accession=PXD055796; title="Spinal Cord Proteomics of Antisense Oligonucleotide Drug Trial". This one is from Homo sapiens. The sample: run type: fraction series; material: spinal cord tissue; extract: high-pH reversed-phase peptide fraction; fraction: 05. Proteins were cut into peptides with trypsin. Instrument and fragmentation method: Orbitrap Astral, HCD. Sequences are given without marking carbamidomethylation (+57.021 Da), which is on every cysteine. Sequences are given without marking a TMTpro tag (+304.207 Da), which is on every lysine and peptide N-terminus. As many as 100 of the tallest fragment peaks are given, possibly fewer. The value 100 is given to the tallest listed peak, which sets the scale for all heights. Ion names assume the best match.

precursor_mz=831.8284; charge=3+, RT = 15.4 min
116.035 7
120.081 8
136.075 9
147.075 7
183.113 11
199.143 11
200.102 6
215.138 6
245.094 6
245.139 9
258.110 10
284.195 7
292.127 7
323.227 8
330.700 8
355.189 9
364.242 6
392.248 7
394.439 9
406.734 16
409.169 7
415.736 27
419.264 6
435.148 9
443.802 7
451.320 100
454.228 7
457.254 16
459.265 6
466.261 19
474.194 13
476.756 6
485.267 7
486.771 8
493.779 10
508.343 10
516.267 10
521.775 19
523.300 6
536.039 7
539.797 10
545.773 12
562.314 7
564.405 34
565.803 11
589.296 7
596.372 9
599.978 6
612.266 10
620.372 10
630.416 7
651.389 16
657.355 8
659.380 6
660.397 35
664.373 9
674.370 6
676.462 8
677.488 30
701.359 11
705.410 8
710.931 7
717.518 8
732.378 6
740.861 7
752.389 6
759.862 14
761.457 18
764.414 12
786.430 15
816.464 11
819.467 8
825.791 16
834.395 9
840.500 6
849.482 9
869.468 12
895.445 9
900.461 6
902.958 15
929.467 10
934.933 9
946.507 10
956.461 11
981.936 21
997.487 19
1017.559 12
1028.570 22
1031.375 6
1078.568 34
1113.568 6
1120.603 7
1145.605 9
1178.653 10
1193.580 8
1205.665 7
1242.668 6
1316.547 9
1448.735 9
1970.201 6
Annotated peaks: 284.195 int. GLI | 419.264 b1 | 451.320 y1 | 564.405 y2 | 630.416 y8(2+) | 660.397 b3 | 677.488 y3 | 761.457 b4 | 1078.568 b7
Top candidate: NLQTSTEVGLIEQVLLK
Estimated confidence: 99%
PTMs: only the fixed ones | Cleavages seen: 8 of 16 | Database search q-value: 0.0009 | Species: Homo sapiens | Order not fixed by the main ion series: L2-Q3, S5-E7, V8-G9, L10-V14